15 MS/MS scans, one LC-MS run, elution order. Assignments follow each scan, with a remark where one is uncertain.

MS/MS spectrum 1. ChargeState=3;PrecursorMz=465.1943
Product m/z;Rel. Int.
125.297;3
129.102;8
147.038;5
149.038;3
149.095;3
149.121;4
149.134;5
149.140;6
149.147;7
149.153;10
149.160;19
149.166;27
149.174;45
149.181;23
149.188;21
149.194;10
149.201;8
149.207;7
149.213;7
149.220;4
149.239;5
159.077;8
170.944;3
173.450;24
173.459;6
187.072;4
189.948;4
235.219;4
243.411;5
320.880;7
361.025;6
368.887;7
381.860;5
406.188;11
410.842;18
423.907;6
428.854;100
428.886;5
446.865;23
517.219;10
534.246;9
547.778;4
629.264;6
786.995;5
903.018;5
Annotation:
  159.08 a(2)
  187.07 b(2)
  406.19 y(3)
  517.22 y(4)-NH3
  534.25 y(4)
  629.26 b(6)
Top candidate: DANRGDC[Carbamidomethyl]AQAC[Carbamidomethyl]R
Conf.: more likely than not

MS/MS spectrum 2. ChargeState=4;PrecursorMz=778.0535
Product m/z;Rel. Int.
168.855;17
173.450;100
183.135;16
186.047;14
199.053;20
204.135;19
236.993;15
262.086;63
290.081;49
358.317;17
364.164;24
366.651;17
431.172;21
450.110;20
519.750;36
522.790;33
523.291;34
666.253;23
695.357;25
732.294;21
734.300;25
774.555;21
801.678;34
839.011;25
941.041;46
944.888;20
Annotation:
  204.14 y(2)
  262.09 a(2)
  290.08 b(2)
  364.16 y(3)
  366.65 y(6)(2+)
  431.17 y(7)(2+)
  450.11 b(3)
  732.29 y(6)
  734.30 y(12)-NH3(2+)
Top candidate: C[Carbamidomethyl]EC[Carbamidomethyl]EEGKEEAHEHEHKNDEHAC[Carbamidomethyl]C[Carbamidomethyl]GK
Conf.: highly likely
Formula: C120H181N41O49S4
Protein match: Protein GrpE (grpE, D5RES1)

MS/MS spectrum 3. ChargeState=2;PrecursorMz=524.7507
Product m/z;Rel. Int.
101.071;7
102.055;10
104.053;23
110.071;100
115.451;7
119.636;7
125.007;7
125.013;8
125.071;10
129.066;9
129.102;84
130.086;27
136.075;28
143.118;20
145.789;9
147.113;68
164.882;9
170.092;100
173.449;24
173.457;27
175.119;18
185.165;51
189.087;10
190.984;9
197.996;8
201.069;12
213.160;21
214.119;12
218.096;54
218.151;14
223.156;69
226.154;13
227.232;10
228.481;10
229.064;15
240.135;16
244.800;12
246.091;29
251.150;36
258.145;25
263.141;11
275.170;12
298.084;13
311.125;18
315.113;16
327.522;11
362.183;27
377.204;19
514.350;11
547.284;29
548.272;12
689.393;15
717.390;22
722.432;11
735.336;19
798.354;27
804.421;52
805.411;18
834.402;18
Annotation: none made
Top candidate: no confident match

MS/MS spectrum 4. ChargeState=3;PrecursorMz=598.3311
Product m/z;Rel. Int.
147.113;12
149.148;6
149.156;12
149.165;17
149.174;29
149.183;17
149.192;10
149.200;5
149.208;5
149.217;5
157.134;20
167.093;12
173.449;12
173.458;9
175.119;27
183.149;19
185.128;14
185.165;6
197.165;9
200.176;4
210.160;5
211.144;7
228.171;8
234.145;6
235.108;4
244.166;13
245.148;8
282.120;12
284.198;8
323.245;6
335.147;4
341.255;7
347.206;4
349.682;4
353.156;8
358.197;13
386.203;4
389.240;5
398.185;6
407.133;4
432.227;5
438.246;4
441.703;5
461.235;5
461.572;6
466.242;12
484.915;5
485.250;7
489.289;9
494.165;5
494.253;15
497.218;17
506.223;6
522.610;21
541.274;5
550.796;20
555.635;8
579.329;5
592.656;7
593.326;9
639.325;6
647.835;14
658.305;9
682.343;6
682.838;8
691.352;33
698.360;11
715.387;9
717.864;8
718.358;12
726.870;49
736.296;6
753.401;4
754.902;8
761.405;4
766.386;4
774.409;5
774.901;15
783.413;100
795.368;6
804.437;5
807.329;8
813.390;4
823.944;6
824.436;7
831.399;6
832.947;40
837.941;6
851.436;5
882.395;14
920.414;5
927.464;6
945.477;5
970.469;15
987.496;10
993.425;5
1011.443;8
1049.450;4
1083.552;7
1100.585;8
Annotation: none made
Top candidate: not identified

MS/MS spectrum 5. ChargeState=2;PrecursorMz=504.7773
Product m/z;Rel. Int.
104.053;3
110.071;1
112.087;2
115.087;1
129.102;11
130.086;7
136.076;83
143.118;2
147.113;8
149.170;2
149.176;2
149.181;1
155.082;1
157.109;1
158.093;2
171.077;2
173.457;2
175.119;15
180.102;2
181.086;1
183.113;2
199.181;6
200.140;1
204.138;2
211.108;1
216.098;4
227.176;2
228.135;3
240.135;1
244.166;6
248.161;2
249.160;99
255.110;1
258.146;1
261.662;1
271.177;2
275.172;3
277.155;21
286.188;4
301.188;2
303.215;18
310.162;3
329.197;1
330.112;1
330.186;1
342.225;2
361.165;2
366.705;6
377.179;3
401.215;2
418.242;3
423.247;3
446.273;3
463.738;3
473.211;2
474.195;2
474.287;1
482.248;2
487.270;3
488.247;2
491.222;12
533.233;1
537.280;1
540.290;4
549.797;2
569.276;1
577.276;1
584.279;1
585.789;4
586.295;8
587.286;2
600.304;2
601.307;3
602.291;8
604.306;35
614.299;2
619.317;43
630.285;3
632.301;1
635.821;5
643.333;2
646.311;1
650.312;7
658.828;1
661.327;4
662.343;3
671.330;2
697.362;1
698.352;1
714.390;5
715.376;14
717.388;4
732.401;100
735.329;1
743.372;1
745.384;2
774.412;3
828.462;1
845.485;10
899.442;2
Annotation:
  112.09 Imm-R-NH3
  129.10 y(1)-H2O
  130.09 y(1)-NH3
  136.08 Imm-Y
  147.11 y(1)
  199.18 internal-IL-CO
  200.14 internal-LN-CO
  227.18 internal-IL
  228.14 internal-LN
  249.16 a(2)
  277.16 b(2)
  286.19 y(2)-NH3
  303.22 y(2)
  310.16 y(5)(2+)
  366.71 y(6)(2+)
  401.22 y(3)-NH3
  418.24 y(3)
  423.25 y(7)(2+)
  473.21 internal-NSDR
  488.25 y(4)-NH3
  601.31 y(5)-H2O
  602.29 y(5)-NH3
  619.32 y(5)
  714.39 y(6)-H2O
  715.38 y(6)-NH3
  732.40 y(6)
  828.46 y(7)-NH3
  845.49 y(7)
Top candidate: YILNSDRK
Conf.: highly likely
Formula: C44H73N13O14
Protein match: Cytidylyltransferase (spsF, D5RFG0)

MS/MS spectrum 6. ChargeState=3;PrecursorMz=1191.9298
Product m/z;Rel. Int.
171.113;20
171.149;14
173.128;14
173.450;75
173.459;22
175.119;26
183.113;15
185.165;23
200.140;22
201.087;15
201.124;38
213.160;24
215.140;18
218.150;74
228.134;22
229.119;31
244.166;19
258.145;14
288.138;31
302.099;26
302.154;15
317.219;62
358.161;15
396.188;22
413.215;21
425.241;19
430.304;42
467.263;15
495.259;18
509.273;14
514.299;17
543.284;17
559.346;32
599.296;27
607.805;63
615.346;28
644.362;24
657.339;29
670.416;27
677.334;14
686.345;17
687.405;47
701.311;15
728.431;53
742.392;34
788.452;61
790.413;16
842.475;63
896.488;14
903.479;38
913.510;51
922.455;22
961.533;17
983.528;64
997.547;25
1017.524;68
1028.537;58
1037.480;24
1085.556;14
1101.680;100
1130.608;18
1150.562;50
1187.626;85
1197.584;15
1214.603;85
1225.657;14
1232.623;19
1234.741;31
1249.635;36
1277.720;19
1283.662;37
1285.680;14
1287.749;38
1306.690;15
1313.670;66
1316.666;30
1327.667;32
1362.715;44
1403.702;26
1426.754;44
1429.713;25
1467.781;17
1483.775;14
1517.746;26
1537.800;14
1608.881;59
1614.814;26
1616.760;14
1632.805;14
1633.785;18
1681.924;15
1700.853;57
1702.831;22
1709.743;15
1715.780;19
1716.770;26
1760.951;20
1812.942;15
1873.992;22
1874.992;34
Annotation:
  173.13 a(2)
  183.11 b(2)-H2O
  200.14 y(2)-H2O
  201.12 b(2)
  218.15 y(2)
  288.14 internal-GMV
  302.15 internal-IGM
  317.22 y(3)
  430.30 y(4)
  559.35 y(5)
  687.41 y(7)
  788.45 y(8)
  903.48 y(9)
  1017.52 y(10)
  1130.61 y(11)
  1187.63 y(12)
  1316.67 y(13)
  1327.67 b(26)-NH3(2+)
  1403.70 y(14)
Top candidate: VTNKGTINVNGEVIGMVVEDTSEGLNDTGAEIVAK
Conf.: highly likely
Formula: C150H253N41O57S

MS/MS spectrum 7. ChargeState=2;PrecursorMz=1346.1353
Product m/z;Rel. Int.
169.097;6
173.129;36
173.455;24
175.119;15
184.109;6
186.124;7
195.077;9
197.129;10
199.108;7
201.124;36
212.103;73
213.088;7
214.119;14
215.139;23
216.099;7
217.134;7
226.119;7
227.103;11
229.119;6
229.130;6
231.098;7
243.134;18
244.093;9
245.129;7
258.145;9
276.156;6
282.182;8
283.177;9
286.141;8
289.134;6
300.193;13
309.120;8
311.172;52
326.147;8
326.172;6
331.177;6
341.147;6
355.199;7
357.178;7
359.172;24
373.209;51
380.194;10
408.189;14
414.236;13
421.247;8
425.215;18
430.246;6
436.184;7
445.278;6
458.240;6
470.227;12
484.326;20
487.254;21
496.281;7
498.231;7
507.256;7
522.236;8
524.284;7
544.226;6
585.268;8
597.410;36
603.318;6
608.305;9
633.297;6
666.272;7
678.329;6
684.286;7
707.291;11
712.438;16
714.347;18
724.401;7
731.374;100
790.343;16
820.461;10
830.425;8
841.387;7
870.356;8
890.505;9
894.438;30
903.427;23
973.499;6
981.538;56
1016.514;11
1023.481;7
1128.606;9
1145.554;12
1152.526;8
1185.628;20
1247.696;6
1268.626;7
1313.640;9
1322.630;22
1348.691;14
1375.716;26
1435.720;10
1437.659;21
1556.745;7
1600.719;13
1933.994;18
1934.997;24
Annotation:
  173.13 a(2)
  201.12 b(2)
  258.15 y(2)-H2O
  276.16 y(2)
  282.18 b(3)-H2O
  286.14 internal-DGL
  300.19 b(3)
  311.17 internal-VNP
  326.15 internal-NPN
  341.15 internal-NPE
  355.20 y(3)-H2O
  359.17 internal-PFN
  373.21 y(3)
  414.24 b(4)
  425.22 internal-VNPN
  458.24 internal-PNVF
  470.23 y(4)-NH3
  487.25 y(4)
  522.24 internal-YPFN
  585.27 internal-PFNPE
  608.31 b(6)-NH3
  678.33 internal-PNVFGY
  714.35 y(6)-NH3
  724.40 b(7)
  731.37 y(6)
  894.44 y(7)
  1023.48 y(8)
  1152.53 y(9)
  1322.63 y(11)
  1437.66 y(12)
  1600.72 y(13)
Top candidate: SIVNPNVFGYYDGLEEYPFNPEK
Conf.: almost certain
Formula: C126H175N27O39
Protein match: ABC transporter, substrate-binding protein, family 5 (HMPREF0397_0075, D5RA40)

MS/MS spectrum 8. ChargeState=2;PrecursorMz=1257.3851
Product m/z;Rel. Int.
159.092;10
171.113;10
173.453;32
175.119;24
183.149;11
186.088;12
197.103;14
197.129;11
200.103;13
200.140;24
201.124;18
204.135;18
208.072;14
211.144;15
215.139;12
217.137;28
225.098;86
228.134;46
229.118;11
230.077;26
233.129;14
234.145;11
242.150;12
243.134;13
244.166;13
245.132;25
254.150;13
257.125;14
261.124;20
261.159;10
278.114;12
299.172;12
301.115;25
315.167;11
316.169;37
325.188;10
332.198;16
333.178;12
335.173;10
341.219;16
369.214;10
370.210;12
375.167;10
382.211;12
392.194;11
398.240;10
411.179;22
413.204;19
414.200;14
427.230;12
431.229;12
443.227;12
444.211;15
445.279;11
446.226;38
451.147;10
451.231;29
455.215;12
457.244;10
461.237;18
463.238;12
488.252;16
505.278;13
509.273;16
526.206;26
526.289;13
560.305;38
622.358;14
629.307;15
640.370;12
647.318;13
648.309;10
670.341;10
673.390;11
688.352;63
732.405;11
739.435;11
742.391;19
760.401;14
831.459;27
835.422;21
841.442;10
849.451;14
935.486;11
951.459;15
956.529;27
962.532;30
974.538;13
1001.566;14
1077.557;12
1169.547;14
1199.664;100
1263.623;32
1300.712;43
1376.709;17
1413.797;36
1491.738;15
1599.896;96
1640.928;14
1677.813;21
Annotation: none made
Top candidate: no confident match

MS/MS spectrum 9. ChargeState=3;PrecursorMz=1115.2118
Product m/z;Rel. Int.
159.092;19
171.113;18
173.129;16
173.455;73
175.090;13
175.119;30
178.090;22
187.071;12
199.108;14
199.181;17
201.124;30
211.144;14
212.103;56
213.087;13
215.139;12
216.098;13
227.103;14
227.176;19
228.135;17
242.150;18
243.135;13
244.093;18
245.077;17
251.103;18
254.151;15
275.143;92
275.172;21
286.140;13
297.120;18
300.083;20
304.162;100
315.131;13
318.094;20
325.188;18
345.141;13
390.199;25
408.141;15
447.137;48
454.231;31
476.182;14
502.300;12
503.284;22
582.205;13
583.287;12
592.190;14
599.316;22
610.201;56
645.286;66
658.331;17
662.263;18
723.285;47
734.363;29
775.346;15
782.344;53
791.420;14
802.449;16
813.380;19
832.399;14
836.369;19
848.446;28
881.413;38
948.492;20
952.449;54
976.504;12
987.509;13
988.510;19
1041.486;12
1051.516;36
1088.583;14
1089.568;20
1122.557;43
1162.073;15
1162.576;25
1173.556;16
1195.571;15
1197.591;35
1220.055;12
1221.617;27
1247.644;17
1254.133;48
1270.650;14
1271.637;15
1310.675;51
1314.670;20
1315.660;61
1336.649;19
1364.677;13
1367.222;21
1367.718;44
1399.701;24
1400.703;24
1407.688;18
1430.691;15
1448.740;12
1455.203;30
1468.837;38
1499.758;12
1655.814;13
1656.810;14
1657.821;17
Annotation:
  175.12 y(1)
  242.15 internal-AVA
  286.14 internal-ADV
  300.08 b(3)-H2O
  304.16 y(2)
  318.09 b(3)
  408.14 internal-DEY
  447.14 b(4)
  582.21 a(5)
  592.19 b(5)-H2O
  610.20 b(5)
  645.29 y(5)
  723.29 b(6)
  782.34 y(6)
  836.37 b(7)
  881.41 y(7)
  952.45 y(8)
  1051.52 y(9)
  1122.56 y(10)
  1162.07 y(21)(2+)
  1162.58 y(21)(2+) isotope
  1197.59 y(22)(2+)
  1221.62 y(11)
  1254.13 y(23)(2+)
  1310.68 y(24)(2+)
  1336.65 y(12)
  1364.68 b(12)
  1367.22 y(25)(2+)
  1367.72 y(25)(2+) isotope
  1407.69 y(13)
  1448.74 y(26)(2+)
Top candidate: DSDEYIIIATSRPETMLADVAVAVHPEDER picked at isotope +1
Conf.: highly likely
Formula: C143H228N38O52S

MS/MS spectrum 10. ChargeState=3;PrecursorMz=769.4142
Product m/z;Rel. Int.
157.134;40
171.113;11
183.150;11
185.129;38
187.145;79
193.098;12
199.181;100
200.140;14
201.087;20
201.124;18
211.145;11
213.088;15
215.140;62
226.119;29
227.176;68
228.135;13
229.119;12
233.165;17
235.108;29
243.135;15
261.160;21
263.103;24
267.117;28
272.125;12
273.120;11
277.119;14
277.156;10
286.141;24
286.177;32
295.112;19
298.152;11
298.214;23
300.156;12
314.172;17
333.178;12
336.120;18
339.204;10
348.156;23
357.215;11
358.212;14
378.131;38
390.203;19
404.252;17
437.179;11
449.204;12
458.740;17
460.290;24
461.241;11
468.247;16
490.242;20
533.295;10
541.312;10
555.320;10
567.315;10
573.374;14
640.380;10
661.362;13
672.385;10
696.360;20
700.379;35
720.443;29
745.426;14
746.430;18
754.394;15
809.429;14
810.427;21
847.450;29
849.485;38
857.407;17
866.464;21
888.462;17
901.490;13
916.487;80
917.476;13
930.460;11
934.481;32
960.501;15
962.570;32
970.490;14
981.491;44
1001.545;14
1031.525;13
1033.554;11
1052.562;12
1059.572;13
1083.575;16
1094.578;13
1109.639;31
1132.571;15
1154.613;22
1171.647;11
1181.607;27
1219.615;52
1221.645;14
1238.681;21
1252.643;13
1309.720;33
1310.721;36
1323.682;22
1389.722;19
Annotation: none made
Top candidate: no reliable match
Some peaks fit a peptide that may have been co-isolated: LLAEFLEFINAKK [z=2] - b(2) 227.18, b(3) 298.21, y(4) 460.29, y(5) 573.37, y(6) 720.44, y(7) 849.49, y(8) 962.57, y(9) 1109.64, y(10) 1238.68, y(11) 1309.72

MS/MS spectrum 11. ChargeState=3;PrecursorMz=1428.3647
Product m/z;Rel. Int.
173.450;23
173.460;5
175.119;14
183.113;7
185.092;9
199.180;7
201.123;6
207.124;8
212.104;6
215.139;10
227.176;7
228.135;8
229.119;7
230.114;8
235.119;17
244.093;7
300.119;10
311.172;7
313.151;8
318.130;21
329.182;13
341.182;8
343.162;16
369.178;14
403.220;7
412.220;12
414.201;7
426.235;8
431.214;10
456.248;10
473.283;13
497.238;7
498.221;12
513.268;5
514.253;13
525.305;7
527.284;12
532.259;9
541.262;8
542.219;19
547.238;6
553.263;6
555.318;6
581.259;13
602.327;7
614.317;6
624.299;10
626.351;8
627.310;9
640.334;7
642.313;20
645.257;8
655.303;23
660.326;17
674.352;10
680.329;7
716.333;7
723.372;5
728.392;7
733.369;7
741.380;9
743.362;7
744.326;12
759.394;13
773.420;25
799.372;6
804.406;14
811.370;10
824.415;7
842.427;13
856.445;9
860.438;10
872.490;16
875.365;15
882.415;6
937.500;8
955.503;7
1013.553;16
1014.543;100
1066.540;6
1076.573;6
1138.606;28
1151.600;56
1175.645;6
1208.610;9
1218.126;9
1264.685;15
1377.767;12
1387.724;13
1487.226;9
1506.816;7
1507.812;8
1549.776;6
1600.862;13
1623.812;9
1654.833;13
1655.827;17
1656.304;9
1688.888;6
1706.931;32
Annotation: none made
Top candidate: no peptide assigned

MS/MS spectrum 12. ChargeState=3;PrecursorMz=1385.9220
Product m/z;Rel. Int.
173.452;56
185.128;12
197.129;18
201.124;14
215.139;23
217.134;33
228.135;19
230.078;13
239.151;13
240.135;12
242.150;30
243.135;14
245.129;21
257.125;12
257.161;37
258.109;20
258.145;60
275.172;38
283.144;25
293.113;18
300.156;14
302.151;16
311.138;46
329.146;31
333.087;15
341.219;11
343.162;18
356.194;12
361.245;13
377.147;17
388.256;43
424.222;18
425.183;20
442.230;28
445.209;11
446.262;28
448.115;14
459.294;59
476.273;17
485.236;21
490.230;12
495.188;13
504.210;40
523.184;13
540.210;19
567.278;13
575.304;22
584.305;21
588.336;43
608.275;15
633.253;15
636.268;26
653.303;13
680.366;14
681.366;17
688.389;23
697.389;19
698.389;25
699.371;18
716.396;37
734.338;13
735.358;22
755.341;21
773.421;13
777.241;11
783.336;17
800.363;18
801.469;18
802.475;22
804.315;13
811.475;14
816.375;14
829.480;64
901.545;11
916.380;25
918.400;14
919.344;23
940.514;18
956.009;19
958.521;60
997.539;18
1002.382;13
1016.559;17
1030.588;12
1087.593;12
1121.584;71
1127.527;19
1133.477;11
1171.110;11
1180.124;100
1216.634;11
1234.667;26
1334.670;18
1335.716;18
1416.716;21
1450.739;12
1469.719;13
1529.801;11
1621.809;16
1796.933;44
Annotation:
  257.16 y(2)-H2O
  258.15 y(2)-NH3
  275.17 y(2)
  283.14 a(2)
  302.15 internal-PFG
  311.14 b(2)
  329.15 internal-QEA
  333.09 internal-DC[Carbamidomethyl]G
  343.16 internal-LDN
  377.15 internal-DNF
  388.26 y(3)
  424.22 b(3)
  425.18 internal-NFY
  442.23 internal-LQEA
  445.21 internal-EAPF
  448.12 internal-DC[Carbamidomethyl]GD
  459.29 y(4)
  490.23 internal-FLDN
  504.21 internal-PFGSD
  540.21 internal-DNFY
  588.34 y(5)
  633.25 internal-PFGSDE
  636.27 b(5)-NH3
  698.39 y(6)-H2O
  699.37 y(6)-NH3
  716.40 y(6)
  783.34 b(6)-NH3
  800.36 b(6)
  811.48 y(7)-H2O
  829.48 y(7)
  940.51 y(8)-H2O
  958.52 y(8)
  1121.58 y(9)
  1127.53 y(20)(2+)
  1234.67 y(10)
  1335.72 y(11)
  1450.74 y(12)
  1621.81 y(14)
Top candidate: YFLDNFYYDC[Carbamidomethyl]GDEEAPFGSDEGNDTLYELQEAIQK
Conf.: almost certain
Formula: C185H255N41O67S
Protein match: WGR domain protein (HMPREF0397_0195, D5RAG0)

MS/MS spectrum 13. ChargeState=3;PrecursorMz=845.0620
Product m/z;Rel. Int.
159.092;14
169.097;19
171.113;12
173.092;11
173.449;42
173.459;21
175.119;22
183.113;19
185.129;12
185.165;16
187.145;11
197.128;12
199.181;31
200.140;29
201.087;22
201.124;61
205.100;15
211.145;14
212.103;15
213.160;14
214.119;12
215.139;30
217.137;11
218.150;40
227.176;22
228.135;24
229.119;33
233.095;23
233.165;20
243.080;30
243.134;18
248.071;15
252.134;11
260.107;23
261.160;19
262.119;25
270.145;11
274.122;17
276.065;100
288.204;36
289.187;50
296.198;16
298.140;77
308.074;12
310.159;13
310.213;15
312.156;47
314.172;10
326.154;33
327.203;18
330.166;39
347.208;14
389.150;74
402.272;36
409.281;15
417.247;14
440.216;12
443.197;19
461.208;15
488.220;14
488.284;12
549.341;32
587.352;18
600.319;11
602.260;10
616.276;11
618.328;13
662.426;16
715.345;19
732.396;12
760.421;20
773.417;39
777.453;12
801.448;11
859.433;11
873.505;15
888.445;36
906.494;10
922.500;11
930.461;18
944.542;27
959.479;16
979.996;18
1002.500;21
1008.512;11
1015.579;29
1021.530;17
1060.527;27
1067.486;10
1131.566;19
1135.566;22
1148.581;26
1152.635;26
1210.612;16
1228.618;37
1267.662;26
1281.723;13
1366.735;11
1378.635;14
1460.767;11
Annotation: none made
Top candidate: no peptide assigned
Some peaks fit a peptide that may have been co-isolated: DC[Carbamidomethyl]LVNIGGFLC[Carbamidomethyl]M[Oxidation]NDEDLFLAAK [z=3] - y(2) 218.15, b(2) 276.07, y(3) 289.19, b(3) 389.15, y(4) 402.27, b(4) 488.22, y(5) 549.34, b(5) 602.26, y(6) 662.43, b(6) 715.35, y(7) 777.45, y(8) 906.49, y(10) 1135.57

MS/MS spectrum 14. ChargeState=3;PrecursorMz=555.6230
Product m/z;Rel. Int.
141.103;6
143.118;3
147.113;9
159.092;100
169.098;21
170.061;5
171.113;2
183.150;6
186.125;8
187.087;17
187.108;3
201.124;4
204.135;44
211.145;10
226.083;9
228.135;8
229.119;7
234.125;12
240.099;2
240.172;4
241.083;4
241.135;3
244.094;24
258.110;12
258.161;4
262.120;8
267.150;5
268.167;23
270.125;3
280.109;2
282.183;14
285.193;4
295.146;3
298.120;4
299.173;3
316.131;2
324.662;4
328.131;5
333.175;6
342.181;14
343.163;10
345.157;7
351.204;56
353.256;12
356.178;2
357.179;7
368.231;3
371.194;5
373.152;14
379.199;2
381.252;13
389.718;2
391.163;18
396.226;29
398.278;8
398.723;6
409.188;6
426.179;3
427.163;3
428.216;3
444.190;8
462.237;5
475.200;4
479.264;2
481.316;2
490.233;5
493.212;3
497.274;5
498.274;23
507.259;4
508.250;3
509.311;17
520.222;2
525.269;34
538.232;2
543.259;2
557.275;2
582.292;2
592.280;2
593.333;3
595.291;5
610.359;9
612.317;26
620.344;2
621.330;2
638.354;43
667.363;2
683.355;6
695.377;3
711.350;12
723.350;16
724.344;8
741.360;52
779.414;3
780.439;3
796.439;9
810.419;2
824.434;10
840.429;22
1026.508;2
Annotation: none made
Top candidate: unknown
Some peaks fit a peptide that may have been co-isolated: IPAVQEWVENFFGK [z=3] - y(1) 147.11, y(2) 204.14, b(2) 211.15, b(3) 282.18, y(3) 351.20, b(4) 381.25, y(4) 498.27, b(5) 509.31, y(5) 612.32, b(6) 638.35, y(6) 741.36, b(7) 824.43, y(7) 840.43, y(8) 1026.51

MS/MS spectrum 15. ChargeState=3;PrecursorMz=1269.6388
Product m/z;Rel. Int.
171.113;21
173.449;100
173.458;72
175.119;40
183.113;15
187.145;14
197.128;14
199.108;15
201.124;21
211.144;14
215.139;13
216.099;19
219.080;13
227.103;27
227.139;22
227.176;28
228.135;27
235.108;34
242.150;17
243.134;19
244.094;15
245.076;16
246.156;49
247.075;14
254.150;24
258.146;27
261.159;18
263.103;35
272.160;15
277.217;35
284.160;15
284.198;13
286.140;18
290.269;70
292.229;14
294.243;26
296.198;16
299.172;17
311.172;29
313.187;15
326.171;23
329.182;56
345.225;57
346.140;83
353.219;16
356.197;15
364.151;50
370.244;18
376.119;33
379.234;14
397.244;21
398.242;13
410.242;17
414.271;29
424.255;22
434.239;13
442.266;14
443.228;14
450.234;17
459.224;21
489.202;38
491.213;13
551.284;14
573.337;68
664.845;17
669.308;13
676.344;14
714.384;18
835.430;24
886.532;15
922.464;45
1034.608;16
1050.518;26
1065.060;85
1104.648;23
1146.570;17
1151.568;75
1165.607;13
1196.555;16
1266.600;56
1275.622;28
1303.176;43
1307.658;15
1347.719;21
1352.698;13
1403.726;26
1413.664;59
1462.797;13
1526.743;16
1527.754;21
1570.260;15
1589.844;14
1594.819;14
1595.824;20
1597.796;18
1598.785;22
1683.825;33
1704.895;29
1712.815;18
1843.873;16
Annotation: none made
Top candidate: no confident match
Some peaks fit a peptide that may have been co-isolated: ASLGLGGITSQLVSLHEEGLMDALFDTQSFDLDAVR [z=3] - y(1) 175.12, b(3) 272.16, b(4) 329.18, y(3) 345.23, b(5) 442.27, y(5) 573.34, y(7) 835.43, y(8) 922.46, y(9) 1050.52, y(10) 1151.57, y(11) 1266.60, y(12) 1413.66, y(13) 1526.74, y(14) 1597.80, y(15) 1712.82

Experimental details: The origin of the sample is Fusobacterium nucleatum subsp. nucleatum ATCC 23726. The proteins were cleaved with trypsin. MS/MS on Orbitrap Fusion, fragmentation by HCD.